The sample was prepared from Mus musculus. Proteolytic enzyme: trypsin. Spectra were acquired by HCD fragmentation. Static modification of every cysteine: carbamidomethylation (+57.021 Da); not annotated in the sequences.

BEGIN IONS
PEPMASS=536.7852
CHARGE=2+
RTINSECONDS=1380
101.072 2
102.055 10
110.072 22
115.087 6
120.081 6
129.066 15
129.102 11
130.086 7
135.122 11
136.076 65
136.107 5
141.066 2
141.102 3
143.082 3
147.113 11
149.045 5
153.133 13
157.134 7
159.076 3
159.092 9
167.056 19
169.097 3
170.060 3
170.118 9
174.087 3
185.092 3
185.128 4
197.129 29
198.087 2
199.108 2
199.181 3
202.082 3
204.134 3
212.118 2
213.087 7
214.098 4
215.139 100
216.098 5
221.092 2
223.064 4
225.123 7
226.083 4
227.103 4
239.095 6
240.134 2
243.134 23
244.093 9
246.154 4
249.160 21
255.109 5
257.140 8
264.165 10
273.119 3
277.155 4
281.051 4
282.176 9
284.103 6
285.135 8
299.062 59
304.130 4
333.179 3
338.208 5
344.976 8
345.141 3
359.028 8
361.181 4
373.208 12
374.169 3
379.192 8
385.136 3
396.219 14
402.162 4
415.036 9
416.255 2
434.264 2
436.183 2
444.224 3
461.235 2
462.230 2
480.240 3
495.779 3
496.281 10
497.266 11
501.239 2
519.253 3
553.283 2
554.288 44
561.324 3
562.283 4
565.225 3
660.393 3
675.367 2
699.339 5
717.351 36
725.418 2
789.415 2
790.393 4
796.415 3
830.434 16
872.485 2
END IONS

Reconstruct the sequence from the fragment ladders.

The neutral mass of the precursor (m/z 536.7852, 2+) is 1071.556 Da.

y series | from C-terminus | start H2O + H+ (19.018):
y1 153.133: +134.115 = K(+6.02)
y2 282.176: +129.043 = E
y3 396.219: +114.043 = N
y4 497.266: +101.047 = T
y5 554.288: +57.022 = G
y6 717.351: +163.063 = Y
y7 830.434: +113.083 = L/I
Taking the last y ion from MH+ leaves 242.13 = a gap, perhaps E + L/I, or K + N

Result: (242.13 Da)LYGTNEK[+6.0201], incomplete where a mass is shown. L = Leu or Ile.

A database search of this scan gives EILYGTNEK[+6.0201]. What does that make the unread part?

- EI: calculated 242.127, observed 242.13
Peptide mass: 1071.554 Da (calculated).

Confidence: 99%
Ions assigned:
m/z 215.139: a2
m/z 136.076: imm Y
m/z 554.288: y5
m/z 717.351: y6
m/z 243.134: b2
m/z 249.160: int LY-CO
m/z 830.434: y7
m/z 396.219: y3
m/z 153.133: y1
m/z 135.122: y1-H2O
m/z 497.266: y4
m/z 102.055: a1
m/z 264.165: y2-H2O
m/z 282.176: y2
m/z 244.093: int NE
m/z 379.192: y3-NH3
m/z 225.123: b2-H2O
m/z 216.098: int TN
m/z 255.109: int GTN-H2O
m/z 136.107: y1-NH3
m/z 699.339: y6-H2O
m/z 338.208: b3-H2O
m/z 277.155: int LY
m/z 226.083: int NE-H2O
m/z 402.162: int GTNE
m/z 273.119: int GTN
m/z 345.141: int TNE
m/z 480.240: y4-NH3
m/z 159.076: int GT
m/z 221.092: int YG
m/z 141.066: int GT-H2O
m/z 436.183: int YGTN
m/z 240.134: y4-H2O++
m/z 198.087: int TN-H2O